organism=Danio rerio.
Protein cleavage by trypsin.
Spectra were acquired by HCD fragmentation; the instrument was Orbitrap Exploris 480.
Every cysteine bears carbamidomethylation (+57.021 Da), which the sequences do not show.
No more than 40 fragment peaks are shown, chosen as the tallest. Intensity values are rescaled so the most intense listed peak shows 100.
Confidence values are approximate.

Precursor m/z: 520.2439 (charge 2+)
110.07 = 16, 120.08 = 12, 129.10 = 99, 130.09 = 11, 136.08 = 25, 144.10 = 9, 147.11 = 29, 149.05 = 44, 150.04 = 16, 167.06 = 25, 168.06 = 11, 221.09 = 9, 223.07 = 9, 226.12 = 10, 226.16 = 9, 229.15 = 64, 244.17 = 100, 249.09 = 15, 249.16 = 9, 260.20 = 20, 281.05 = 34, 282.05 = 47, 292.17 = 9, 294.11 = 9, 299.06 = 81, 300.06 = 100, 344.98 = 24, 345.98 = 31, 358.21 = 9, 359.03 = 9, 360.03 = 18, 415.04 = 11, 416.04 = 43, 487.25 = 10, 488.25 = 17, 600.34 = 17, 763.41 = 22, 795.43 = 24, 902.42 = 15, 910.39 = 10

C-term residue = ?
Lysine, written K.

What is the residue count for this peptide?
A total of 8 residues.

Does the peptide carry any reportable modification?
Yes, modified as follows: oxidation on M1.

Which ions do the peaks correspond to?
129.10: y1-H2O, 130.09: y1-NH3, 136.08: imm(Y), 147.11: y1, 226.16: y2-H2O, 244.17: y2, 249.09: a2, 358.21: y3, 487.25: y4, 488.25: precursor-CH4SO++, 600.34: y5, 763.41: y6

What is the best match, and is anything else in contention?
  M(ox)EYLENPK (near certain)

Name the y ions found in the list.
y1, y2, y3, y4, y5 and y6.

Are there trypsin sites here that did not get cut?
No, none.